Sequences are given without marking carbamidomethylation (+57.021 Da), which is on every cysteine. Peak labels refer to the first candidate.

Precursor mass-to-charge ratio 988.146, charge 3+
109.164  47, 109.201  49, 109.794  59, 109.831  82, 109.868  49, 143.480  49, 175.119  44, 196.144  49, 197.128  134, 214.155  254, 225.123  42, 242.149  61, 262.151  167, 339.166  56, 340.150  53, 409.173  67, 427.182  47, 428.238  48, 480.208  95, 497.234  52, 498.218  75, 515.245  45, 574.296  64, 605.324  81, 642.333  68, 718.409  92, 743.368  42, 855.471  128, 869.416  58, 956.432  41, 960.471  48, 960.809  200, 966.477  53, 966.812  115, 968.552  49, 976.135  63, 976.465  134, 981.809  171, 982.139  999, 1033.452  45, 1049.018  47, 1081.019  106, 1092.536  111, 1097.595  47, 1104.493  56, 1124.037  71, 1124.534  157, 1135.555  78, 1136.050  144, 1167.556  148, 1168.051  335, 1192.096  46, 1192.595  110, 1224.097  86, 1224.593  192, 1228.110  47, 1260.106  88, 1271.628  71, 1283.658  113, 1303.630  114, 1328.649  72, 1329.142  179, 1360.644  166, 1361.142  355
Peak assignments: 175.119 y1 +R; 262.151 y2 +S; 605.324 y5 +TLE; 718.409 y6 +L; 855.471 y7 +H; 428.238 y7(2+); 968.552 y8 +I; 1097.595 y9 +E; 1283.658 y11 +GE; 642.333 y11(2+); 743.368 y13(2+) +SN[+0.9840]; 1081.019 y19(2+); 1124.534 y20(2+) +S; 1168.051 y21(2+) +S; 1224.593 y22(2+) +L; 1260.106 y23(2+) +A; 1303.630 y24(2+) +S; 869.416 y24(3+); 1361.142 y25(2+) +D; 242.149 b2 +QI; 515.245 b5 +DSA; 960.471 b10; 1049.018 y19-CH4SO(2+); 1092.536 y20-CH4SO(2+); 1136.050 y21-CH4SO(2+); 1192.595 y22-CH4SO(2+); 1228.110 y23-CH4SO(2+); 1271.628 y24-CH4SO(2+); 1329.142 y25-CH4SO(2+); 225.123 b2-NH3; 339.166 b3-H2O; 340.150 b3-NH3; 427.182 b4-NH3; 497.234 b5-H2O; 498.218 b5-NH3; 214.155 a2; 966.812 prec-CH4SO(3+); 982.139 prec-H2O(3+)
Peptide candidates:
1. QIDSALSSGTVM[+15.9949]RDSN[+0.9840]GEEIHLTLESR: fairly high, 85%
Molecular formula: C120H200N36O49S | Backbone bonds with an ion: 17 of 26 | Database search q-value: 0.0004 | Protein match: Condensin complex subunit dpy-26 (dpy-26, G5EGE9) | Location: 121-147 | Protein's organism: Caenorhabditis elegans | Observed mass: 2961.416 Da | Order not fixed by the main ion series: Q1-I2, G9-T10, V11-D14, S15-N16, G17-E18, T23-E25

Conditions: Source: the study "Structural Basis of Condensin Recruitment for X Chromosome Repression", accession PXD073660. The sample comes from Caenorhabditis elegans. Conditions of this sample: treatment: BS3 cross-linking; dose: 0.5 mM BS3; extract: in-gel trypsin digest of cross-linked bands. Peptides were generated by digestion with trypsin. Analysis was carried out on Orbitrap Ascend.